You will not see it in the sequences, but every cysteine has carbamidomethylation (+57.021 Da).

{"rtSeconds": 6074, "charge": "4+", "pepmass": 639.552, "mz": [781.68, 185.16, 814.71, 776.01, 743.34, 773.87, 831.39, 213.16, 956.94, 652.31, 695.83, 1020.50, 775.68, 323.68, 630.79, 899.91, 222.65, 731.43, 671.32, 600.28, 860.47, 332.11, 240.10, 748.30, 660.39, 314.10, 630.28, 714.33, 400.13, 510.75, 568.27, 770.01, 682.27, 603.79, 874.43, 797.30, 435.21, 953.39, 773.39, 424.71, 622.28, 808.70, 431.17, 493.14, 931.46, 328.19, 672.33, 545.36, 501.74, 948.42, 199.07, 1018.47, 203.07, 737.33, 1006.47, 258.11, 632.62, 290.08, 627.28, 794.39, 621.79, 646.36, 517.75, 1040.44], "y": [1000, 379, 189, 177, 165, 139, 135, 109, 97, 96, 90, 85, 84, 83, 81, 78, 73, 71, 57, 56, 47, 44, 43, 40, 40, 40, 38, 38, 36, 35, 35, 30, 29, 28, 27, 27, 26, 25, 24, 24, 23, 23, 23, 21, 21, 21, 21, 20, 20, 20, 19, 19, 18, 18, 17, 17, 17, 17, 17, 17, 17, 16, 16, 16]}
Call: LVDSEVNHDGVSPATGESDSDIRR
Confidence: 99%
Chemical formula: C103H167N33O43
Share of listed intensity explained: 71%
Backbone bonds with an ion: 17 of 23
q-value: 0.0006
Measured neutral mass: 2554.179 Da
Assigned peaks:
ion	m/z
a2+	185.16
internal DS	203.07
b2+	213.16
y3++	222.65
internal DSE-H2O	314.10
y5++	323.68
b3+	328.19
internal DSE	332.11
y7++	424.71
internal VDSE	431.17
y12+++	435.21
y9++	517.75
y10++	568.27
y17+++	600.28
y11++	603.79
y5+	646.36
y12++	652.31
y19+++	671.32
y13++	695.83
y20+++	714.33
y21+++	743.34
y15++	773.87
y22+++	781.68
y23+++	814.71
y16++	831.39
y17++	899.91
y18-NH3++	948.42
y18++	956.94
y19++	1006.47

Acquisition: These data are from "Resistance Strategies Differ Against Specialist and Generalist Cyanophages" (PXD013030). Proteins were proteolysed with trypsin. MS/MS on Q Exactive, fragmentation by HCD.